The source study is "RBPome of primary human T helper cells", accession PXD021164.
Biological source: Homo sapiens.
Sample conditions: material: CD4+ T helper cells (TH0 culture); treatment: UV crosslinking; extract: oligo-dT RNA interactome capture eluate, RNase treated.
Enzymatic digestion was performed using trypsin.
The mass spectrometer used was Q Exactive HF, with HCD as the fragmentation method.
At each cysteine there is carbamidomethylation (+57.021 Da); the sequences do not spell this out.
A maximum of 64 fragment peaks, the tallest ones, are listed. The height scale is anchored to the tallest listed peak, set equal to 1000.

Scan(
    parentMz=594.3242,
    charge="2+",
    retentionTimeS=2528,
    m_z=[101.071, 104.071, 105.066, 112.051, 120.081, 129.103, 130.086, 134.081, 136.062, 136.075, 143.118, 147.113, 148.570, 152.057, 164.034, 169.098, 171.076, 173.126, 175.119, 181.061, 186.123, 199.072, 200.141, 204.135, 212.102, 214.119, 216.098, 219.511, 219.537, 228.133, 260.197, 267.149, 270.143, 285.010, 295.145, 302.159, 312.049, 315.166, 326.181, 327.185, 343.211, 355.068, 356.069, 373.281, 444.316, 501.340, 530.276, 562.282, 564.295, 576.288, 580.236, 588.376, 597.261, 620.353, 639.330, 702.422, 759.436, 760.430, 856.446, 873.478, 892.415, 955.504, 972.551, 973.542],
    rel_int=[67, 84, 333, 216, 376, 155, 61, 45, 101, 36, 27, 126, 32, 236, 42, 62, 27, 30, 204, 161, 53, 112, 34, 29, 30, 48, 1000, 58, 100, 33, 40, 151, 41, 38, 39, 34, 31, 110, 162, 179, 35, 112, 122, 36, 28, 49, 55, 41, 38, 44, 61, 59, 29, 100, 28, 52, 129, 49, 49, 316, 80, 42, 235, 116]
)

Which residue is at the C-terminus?
K, lysine.

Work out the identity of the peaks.
ion	m/z
y1	147.113
y2	260.197
y3	373.281
y4	444.316
y5	501.340
y6	588.376
y8	759.436
y9	873.478
y10	972.551
b2	216.098
b3	315.166
y1-H2O	129.103
y1-NH3	130.086
y9-NH3	856.446
b2-NH3	199.072
imm(Q)	101.071

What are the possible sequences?
SQVNGNSGALIK
Est. probability: 0.99
Lower-ranked matches: none close

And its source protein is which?
Constitutive coactivator of PPAR-gamma-like protein 2 (FAM120C, Q9NX05), residues 1031 to 1042.